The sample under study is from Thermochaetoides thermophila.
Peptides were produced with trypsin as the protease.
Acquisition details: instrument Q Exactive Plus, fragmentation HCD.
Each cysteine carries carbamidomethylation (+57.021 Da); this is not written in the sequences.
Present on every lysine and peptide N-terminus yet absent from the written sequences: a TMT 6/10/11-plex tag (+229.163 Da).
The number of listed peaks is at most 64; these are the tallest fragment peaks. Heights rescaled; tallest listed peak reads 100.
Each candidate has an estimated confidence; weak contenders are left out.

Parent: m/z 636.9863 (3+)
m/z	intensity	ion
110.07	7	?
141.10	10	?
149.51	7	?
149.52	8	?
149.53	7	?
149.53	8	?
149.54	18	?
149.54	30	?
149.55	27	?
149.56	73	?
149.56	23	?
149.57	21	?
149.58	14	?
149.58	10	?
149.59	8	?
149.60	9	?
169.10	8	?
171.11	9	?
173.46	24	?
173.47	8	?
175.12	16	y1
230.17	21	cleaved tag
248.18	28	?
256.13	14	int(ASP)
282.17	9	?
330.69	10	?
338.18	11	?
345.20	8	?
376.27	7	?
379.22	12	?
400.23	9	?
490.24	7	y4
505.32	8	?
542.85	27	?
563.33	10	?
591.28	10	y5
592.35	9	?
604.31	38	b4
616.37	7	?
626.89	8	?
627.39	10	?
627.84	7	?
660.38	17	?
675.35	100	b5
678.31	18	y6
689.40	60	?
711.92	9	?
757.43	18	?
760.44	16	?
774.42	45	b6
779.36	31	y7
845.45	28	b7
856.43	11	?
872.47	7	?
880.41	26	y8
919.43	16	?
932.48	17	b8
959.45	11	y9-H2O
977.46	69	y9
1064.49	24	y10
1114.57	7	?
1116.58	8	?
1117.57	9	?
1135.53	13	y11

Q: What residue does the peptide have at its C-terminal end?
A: Arginine (R).

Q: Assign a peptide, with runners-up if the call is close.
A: TGSEAVASPTTSTNSNR [99%]

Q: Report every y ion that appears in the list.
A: y1, y4, y5, y6, y7, y8, y9, y10 and y11.

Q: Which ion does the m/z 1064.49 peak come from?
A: The peak at m/z 1064.49 is the ion y10, which here means the last 10 residues (SPTTSTNSNR), charge 1+.

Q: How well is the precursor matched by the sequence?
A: m/z (calc) = 636.9869; error = -0.9 ppm.

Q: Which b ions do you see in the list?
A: b4, b5, b6, b7 and b8.